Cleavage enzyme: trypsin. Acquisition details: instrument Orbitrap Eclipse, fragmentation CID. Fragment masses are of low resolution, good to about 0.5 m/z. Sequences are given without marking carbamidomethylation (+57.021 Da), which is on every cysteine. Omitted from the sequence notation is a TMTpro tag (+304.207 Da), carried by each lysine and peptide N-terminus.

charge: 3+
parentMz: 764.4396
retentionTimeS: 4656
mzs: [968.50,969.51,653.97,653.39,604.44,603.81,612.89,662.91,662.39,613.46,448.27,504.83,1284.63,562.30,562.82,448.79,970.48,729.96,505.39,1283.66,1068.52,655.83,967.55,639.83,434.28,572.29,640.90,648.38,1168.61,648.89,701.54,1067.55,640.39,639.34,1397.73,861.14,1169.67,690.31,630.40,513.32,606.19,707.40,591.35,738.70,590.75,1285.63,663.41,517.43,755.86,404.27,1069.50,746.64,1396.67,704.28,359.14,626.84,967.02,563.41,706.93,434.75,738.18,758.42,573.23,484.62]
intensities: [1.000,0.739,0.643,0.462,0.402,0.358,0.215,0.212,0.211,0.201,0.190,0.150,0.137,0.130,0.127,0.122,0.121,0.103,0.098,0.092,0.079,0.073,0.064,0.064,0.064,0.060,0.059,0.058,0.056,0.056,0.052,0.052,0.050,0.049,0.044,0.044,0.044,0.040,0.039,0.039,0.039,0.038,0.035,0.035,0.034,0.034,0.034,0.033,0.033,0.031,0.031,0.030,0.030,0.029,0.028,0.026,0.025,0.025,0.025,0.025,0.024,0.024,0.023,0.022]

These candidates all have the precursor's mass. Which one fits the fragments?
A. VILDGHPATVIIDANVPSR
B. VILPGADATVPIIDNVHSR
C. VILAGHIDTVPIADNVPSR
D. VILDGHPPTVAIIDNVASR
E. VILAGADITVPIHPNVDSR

Chosen: C (VILAGHIDTVPIADNVPSR). The b and y ions that match come to 9 for A, 4 for B, 19 for C, 3 for D and 6 for E.

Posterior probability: 0.99
Peaks accounted for:
359.14,y3
404.27,b1
448.27,b6²⁺
504.83,b7²⁺
517.43,b2
562.30,b8²⁺
572.29,y5
573.23,y5 M+1
603.81,b9-H2O²⁺
612.89,b9²⁺
630.40,b3
653.39,b10-H2O²⁺
662.39,b10²⁺
701.54,b4
967.02,b16²⁺
968.50,y9
969.51,y9 M+1
1067.55,y10
1168.61,y11
1169.67,y11 M+1
1283.66,y12
1396.67,y13